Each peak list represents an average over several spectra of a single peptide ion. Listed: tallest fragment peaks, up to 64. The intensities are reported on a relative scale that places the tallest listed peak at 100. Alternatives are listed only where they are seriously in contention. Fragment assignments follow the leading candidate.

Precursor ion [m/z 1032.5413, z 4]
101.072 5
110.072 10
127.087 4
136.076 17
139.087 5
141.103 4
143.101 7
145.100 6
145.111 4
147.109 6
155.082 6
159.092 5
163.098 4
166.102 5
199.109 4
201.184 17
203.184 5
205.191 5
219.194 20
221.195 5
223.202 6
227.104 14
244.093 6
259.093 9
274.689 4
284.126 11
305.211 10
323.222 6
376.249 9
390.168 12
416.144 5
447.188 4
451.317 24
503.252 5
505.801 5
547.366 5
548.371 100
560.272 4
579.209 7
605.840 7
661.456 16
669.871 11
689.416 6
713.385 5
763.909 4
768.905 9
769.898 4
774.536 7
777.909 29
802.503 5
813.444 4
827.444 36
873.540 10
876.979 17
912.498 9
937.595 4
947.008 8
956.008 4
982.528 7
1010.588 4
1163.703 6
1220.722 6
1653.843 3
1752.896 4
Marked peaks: y1 451.317, y2 548.371, y2 2+ 274.689, y3 661.456, y4 774.536, y5 937.595, y7 1163.703, y8 1220.722, b1 376.249, b4 689.416, b5 802.503, b6 873.540, b7 1010.588, b7 2+ 505.801, b9 2+ 605.840, b10 2+ 669.871, b11 2+ 713.385, b12 2+ 777.909, b13 2+ 827.444, b14 2+ 876.979, b15 2+ 912.498, b16 2+ 956.008, b12-H2O 2+ 768.905, b16-H2O 2+ 947.008, b17-H2O 2+ 982.528, internal GP-CO 127.087, internal GP 155.082, internal PE-CO 199.109, internal PE 227.104, internal DQ 244.093, internal GPE 284.126, internal PEY 390.168, internal GDQD 416.144, internal GPEY 447.188, internal PEYI 503.252, imm Q 101.072, imm H 110.072, imm Y 136.076, intact tag 305.211
Hits:
- [iTRAQ8plex]-AIAELAHAEQSEVVASAYGDQDLSFGPEYIIPK[iTRAQ8plex] [99%]
Modified residues: an iTRAQ 8-plex tag on the N-terminus and an iTRAQ 8-plex tag on K33 | Molecular formula: C172[13C]14H288N44[15N]2O59 | Theoretical neutral mass: 4126.1360 Da | Backbone bonds with an ion: 20 of 32 | Species: Escherichia coli | Order not fixed by the main ion series: I2-E4, A8-E9, A17-F25, P27-E28

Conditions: Source organism: Escherichia coli. Note that fragmentation was by HCD.